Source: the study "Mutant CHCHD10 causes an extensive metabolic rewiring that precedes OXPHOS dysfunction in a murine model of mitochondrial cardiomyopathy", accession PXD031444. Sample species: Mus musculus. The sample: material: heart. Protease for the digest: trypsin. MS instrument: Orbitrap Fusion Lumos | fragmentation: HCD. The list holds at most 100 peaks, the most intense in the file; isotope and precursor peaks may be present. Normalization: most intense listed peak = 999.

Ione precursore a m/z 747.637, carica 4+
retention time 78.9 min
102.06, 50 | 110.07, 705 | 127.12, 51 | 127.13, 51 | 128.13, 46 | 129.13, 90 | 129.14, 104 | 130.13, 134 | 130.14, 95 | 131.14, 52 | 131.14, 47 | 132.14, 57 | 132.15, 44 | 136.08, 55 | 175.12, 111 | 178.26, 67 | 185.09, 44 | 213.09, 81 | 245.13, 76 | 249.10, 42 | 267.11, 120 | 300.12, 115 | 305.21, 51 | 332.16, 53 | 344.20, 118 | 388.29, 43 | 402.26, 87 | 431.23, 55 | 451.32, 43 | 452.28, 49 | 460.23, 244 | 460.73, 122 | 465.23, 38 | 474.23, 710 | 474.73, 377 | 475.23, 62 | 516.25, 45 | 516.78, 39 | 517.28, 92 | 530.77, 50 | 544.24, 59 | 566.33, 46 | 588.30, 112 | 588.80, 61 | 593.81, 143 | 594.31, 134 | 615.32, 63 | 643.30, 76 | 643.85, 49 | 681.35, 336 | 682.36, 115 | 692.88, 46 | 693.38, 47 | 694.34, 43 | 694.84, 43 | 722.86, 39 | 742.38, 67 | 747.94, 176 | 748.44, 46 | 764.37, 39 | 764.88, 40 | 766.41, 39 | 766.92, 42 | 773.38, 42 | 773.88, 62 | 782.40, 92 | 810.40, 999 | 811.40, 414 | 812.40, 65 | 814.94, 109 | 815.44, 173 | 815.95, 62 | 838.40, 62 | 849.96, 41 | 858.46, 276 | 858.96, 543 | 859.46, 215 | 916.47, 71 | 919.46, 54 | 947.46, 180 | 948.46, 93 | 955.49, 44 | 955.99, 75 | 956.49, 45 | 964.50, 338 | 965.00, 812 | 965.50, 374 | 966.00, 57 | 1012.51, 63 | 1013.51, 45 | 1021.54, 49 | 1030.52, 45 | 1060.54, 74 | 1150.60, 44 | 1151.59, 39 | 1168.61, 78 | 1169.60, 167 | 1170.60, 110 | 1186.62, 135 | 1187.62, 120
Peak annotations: imm E (102.06), imm H (110.07), tag reporter (127.12), tag reporter (127.13), tag reporter (128.13), tag reporter (129.13), tag reporter (129.14), tag reporter (130.13), tag reporter (130.14), tag reporter (131.14), tag reporter (131.14), tag reporter (132.14), tag reporter (132.15), y1 (175.12), int SP (185.09), int PD (213.09), int PF (245.13), int EH-H2O (249.10), int EH (267.11), int PDS (300.12), cleaved tag (305.21), int SPF (332.16), int PFV (344.20), y3 (402.26), int SPFV (431.23), b1 (452.28), y8(2+) (460.23), y8(2+) isotope (460.73), b5-H2O(2+) (465.23), b5(2+) (474.23), b5(2+) isotope (474.73), b5(2+) 2nd isotope (475.23), y4 (517.28), b6(2+) (530.77), int PDSPF (544.24), b2 (566.33), y11(2+) (593.81), y11(2+) isotope (594.31), b3 (681.35), b3 isotope (682.36), y13(2+) (692.88), y13(2+) isotope (693.38), y14(2+) (766.41), y14(2+) isotope (766.92), a4 (782.40), b4 (810.40), b4 isotope (811.40), b4 2nd isotope (812.40), y15(2+) (814.94), y15(2+) isotope (815.44), y15(2+) 2nd isotope (815.95), y16(2+) (858.46), y16(2+) isotope (858.96), y16(2+) 2nd isotope (859.46), y8 (919.46), b5 (947.46), b5 isotope (948.46), y18-H2O(2+) (955.49), y18-NH3(2+) (955.99), y18-NH3(2+) isotope (956.49), y18(2+) (964.50), b6 (1060.54), y11-H2O (1168.61), y11-NH3 (1169.60), y11-NH3 isotope (1170.60), y11 (1186.62), y11 isotope (1187.62)
First choice: (+304.21)-FNDEHIPDSPFVVPVASLSDDARR - firm, 99%
Mods: a TMTpro tag on the N-terminus
Cleavages seen: 15 of 23
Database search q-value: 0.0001
From protein: Filamin-C (Flnc, Q8VHX6)
Protein's organism: Mus musculus
Neutral mass: 2986.519 Da
Stretches of unproven order: P7-D8, P14-A16, S17-D20, A22-R23